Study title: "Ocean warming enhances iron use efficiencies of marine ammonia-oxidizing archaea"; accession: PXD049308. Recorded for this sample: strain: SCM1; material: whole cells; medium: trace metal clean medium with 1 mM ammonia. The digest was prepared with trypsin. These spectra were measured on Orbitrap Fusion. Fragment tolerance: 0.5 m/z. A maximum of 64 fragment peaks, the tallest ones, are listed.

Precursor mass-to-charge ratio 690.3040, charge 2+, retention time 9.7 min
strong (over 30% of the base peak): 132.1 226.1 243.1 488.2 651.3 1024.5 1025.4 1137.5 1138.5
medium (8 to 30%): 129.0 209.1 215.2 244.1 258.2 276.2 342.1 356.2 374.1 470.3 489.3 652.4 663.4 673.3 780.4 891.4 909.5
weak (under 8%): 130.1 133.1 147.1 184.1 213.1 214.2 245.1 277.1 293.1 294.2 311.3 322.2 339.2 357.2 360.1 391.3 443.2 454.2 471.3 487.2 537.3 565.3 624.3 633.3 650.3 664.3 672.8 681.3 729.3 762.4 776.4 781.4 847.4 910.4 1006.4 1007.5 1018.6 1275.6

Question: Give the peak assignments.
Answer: y1 +K at 147.1; y2 +E at 276.2; y3 +D at 391.3; y4 +P at 488.2; y5 +Y at 651.3; y6 +E at 780.4; y7 +E at 909.5; y8 +D at 1024.5; y9 +I at 1137.5; b2 +NQ at 243.1; b3 +I at 356.2; b6 +DEE at 729.3; y1-H2O at 129.0; y2-H2O at 258.2; y3-NH3 at 374.1; y4-H2O at 470.3; y6-H2O at 762.4; y7-H2O at 891.4; y8-H2O at 1006.4; y8-NH3 at 1007.5; y10-H2O²⁺ at 624.3; b2-NH3 at 226.1; b3-NH3 at 339.2; b4-NH3 at 454.2; a2 at 215.2; a4 at 443.2; prec-H2O²⁺ at 681.3; b3 iso1 at 357.2; y4 iso1 at 489.3; y5 iso1 at 652.4; y6 iso1 at 781.4; y7 iso1 at 910.4; y8 iso1 at 1025.4; y9 iso1 at 1138.5

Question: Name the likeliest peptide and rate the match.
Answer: NQIDEEYPDEK 99%